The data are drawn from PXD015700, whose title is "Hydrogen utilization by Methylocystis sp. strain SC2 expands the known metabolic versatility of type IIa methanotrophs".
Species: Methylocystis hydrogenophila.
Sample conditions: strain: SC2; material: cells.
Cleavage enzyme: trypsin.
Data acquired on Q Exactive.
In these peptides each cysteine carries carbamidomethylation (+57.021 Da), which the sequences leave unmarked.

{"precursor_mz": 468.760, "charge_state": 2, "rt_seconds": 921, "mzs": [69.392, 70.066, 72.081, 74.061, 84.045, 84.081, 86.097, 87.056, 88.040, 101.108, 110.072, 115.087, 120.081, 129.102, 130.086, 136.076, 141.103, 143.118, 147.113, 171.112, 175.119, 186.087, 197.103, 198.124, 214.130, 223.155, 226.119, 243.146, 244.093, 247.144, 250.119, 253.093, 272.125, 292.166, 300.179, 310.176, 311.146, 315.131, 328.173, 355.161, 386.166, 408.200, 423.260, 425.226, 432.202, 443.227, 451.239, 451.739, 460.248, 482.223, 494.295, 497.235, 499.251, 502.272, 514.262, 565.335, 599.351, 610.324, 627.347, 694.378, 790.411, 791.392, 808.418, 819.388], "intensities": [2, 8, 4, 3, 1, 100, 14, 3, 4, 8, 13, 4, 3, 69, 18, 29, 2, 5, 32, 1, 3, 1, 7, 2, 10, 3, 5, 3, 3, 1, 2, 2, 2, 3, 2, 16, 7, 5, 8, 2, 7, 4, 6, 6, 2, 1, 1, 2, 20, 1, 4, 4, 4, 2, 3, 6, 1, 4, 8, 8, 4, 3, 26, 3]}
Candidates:
1) KNEAALYK 0.99
PTMs: none
Backbone bonds with an ion: 7 of 7
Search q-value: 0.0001
Precursor neutral mass: 935.505 Da
Fragment annotation:
84.045	immonium E-H2O
84.081	immonium K-NH3
86.097	immonium L/I
87.056	immonium N
101.108	a1
129.102	y1-H2O
130.086	y1-NH3
136.076	immonium Y
147.113	y1
226.119	b2-NH3
243.146	b2
244.093	NE internal
272.125	EAA internal
292.166	y2-H2O
310.176	y2
315.131	NEA internal
355.161	b3-NH3
386.166	NEAA internal
423.260	y3
443.227	b4
460.248	p-NH3++
494.295	y4
497.235	b5-NH3
514.262	b5
565.335	y5
599.351	a6
610.324	b6-NH3
627.347	b6
694.378	y6
790.411	b7
791.392	y7-NH3
808.418	y7